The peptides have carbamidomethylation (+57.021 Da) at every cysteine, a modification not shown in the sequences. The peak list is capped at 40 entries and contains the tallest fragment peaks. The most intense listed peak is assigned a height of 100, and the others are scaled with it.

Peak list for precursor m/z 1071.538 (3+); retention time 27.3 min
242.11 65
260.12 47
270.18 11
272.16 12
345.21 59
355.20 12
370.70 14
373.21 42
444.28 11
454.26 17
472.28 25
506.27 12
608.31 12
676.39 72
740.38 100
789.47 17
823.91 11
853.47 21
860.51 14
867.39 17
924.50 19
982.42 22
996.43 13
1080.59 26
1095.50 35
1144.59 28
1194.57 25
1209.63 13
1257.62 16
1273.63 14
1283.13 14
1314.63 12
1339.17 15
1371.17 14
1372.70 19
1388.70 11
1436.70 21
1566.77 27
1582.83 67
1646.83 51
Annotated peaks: b3-H2O = 242.11, b3 = 260.12, int. GIV = 270.18, int. TGI = 272.16, a4 = 345.21, b4-H2O = 355.20, y6++ = 370.70, b4 = 373.21, a5 = 444.28, b5-H2O = 454.26, b5 = 472.28, y4 = 506.27, y6-CH4SO = 676.39, y6 = 740.38, y7-CH4SO = 789.47, y14++ = 823.91, y7 = 853.47, y8-CH4SO = 860.51, y8 = 924.50, y10-CH4SO = 1080.59, y10 = 1144.59, y11-CH4SO = 1209.63, y11 = 1273.63, y24++ = 1314.63, y25-CH4SO++ = 1339.17, y25++ = 1371.17, y12-CH4SO = 1372.70, y12 = 1436.70, b16 = 1566.77, y14-CH4SO = 1582.83, y14 = 1646.83
Possible identities:
1. TTGIVLDSGDGVTHNVPIYEGYALPHAIM(+15.99)R (prob. 90%)
Modifications: oxidation on M29
Monoisotopic mass: 3211.5972 Da
Share of listed intensity explained: 84%
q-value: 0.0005
Residues whose order the peaks leave open: T1-G3, D7-V16, P17-I18, G21-Y22, P25-H26, A27-R30

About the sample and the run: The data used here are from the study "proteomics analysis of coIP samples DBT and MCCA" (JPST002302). In terms of species, the sample is from Mus musculus. Cleavage enzyme: trypsin. Note that the data were acquired on Q Exactive with HCD fragmentation.